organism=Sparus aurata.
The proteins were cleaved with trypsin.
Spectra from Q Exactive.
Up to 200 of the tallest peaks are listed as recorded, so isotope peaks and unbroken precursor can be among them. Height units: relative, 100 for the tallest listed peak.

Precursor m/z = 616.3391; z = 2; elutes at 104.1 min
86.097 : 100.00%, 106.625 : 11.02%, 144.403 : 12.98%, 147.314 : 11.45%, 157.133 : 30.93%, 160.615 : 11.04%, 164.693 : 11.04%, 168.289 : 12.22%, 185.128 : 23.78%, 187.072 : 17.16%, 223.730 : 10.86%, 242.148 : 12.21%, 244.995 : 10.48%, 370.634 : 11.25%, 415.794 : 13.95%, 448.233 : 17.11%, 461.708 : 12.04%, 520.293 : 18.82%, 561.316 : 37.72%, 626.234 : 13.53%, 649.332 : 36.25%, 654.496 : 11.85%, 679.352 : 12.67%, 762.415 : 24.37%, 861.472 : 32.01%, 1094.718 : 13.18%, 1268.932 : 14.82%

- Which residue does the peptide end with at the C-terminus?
  R, arginine.

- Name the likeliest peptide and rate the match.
  1) LAGEVLEIMTR (confidence 99%)

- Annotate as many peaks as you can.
  m/z 86.097: immonium L/I
m/z 157.133: a2
m/z 185.128: b2
m/z 187.072: GE internal
m/z 242.148: b3
m/z 520.293: y4
m/z 649.332: y5
m/z 762.415: y6
m/z 861.472: y7

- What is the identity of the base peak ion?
  m/z 86.097: immonium L/I, the immonium ion of leucine or isoleucine.

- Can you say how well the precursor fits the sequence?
  Calc. m/z 616.3394, error -0.5 ppm.

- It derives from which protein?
  Flotillin (FLOT1, A0A671YMV4), residues 429 to 439.

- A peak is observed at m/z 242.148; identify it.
  Ion: b3. m/z: 242.148. Corresponds to the first 3 residues (LAG), charge 1+.